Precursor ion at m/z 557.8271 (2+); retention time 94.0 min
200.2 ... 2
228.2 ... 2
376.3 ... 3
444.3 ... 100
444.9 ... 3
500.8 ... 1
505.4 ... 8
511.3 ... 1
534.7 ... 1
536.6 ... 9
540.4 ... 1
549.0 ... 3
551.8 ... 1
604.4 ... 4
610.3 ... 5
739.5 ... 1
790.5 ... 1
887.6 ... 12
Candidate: NLPWVEK(+229.16) (99%)
Elemental formula: C50[13C]4H84N11[15N]O13 | Bonds covered: 4 of 6 | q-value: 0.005 | Protein: Replication factor C subunit 5 (RFC5, P40937)
Labelled peaks: y1 +K(+229.16) (376.3); y2 +E (505.4); y3 +V (604.4); y5 +PW (887.6); y5++ (444.3); b2 +NL (228.2); b4 +PW (511.3); b5 +V (610.3); b6 +E (739.5); a2 (200.2); parent-H2O++ (549.0)

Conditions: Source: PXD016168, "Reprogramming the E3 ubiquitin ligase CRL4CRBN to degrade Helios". Species sampled: Homo sapiens. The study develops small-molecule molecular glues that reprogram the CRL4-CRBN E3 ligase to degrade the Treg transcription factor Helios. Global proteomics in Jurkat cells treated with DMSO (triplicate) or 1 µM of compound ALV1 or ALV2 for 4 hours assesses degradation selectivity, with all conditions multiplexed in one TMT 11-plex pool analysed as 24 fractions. Recorded for this sample: run type: fraction series; strain: Jurkat; material: cells; health: T-cell acute lymphoblastic leukemia cell line; time: 4 hours; tmt channels: vehicle (DMSO) x3, ALV1 1 µM, ALV2 1 µM; fraction: 20. Digest: trypsin. Spectra were recorded on Orbitrap Fusion Lumos using CID fragmentation. Fragment masses are of low resolution, good to about 0.5 m/z.